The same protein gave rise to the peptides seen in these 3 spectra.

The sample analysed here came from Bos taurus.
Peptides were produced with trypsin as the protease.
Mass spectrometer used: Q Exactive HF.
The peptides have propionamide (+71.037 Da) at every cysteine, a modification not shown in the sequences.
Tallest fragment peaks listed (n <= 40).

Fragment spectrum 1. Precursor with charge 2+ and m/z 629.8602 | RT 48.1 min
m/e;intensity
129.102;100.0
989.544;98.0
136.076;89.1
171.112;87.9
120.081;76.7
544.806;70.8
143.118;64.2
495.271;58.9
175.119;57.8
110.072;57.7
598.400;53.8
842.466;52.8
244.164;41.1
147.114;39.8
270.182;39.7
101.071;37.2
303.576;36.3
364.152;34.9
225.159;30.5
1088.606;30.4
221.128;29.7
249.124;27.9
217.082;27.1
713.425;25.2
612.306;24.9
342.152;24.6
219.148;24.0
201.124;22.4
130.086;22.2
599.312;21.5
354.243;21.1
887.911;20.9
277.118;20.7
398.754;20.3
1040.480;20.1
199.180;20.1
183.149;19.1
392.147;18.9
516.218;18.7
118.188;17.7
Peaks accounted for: {"y1": 147.114, "y2": 244.164, "y5": 598.400, "y6": 713.425, "y7": 842.466, "y8": 989.544, "y8^2": 495.271, "y9": 1088.606, "y9^2": 544.806, "b2": 171.112, "b3": 270.182, "y1-H2O": 129.102, "y1-NH3": 130.086, "a2": 143.118, "FE-CO internal": 249.124, "FE internal": 277.118, "imm. F": 120.081}
Best match: GIVFEDVRVPK [0.99]

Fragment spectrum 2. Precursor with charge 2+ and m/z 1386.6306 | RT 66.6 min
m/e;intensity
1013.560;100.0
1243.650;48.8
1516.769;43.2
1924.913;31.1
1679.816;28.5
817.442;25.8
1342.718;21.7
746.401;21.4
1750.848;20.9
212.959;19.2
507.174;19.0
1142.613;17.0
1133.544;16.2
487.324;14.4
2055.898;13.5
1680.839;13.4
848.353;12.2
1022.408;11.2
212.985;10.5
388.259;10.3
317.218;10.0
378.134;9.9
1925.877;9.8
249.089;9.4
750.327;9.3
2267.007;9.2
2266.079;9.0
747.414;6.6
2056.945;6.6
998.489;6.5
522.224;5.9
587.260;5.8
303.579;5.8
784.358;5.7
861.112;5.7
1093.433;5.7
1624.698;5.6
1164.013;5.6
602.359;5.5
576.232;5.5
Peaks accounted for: {"y3": 317.218, "y4": 388.259, "y5": 487.324, "y6": 602.359, "y8": 746.401, "y9": 817.442, "y11": 1013.560, "y12": 1142.613, "y13": 1243.650, "y14": 1342.718, "y15": 1516.769, "y16": 1679.816, "y17": 1750.848, "y18": 1924.913, "y21": 2266.079, "y21^2": 1133.544, "b2": 249.089, "b3": 378.134, "b4": 507.174, "b7": 848.353, "b8": 1022.408, "b9": 1093.433, "b7-CH4SO": 784.358, "PLMCAY internal": 750.327}
Best match: M(+15.99)TEEPLMCAYCVTEPVAGSDVAGIK [0.99]

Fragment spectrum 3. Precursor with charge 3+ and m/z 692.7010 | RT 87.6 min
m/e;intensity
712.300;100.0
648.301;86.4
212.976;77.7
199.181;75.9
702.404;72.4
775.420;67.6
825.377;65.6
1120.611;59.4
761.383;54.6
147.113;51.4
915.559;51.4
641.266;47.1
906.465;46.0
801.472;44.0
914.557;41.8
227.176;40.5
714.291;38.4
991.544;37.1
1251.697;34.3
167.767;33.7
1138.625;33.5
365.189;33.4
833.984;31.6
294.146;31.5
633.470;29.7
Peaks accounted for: {"y1": 147.113, "y2": 294.146, "y3": 365.189, "y5": 641.266, "y6": 712.300, "y7": 825.377, "b2": 227.176, "b9": 991.544, "b10": 1138.625, "b11": 1251.697, "y6-CH4SO": 648.301, "y7-CH4SO": 761.383, "b10-H2O": 1120.611, "a2": 199.181}
Best match: LLIEHQGISFLLAEM(+15.99)AM(+15.99)K [0.99]

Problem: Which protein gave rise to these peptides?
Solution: Medium-chain specific acyl-CoA dehydrogenase, mitochondrial (ACADM, Q3SZB4).

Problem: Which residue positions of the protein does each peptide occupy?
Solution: MTEEPLMCAYCVTEPVAGSDVAGIK (149-173), GIVFEDVRVPK (249-259), LLIEHQGISFLLAEMAMK (312-329).

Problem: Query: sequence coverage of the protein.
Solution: Of the 421 residues in the protein, the peptides cover 54, or 13%.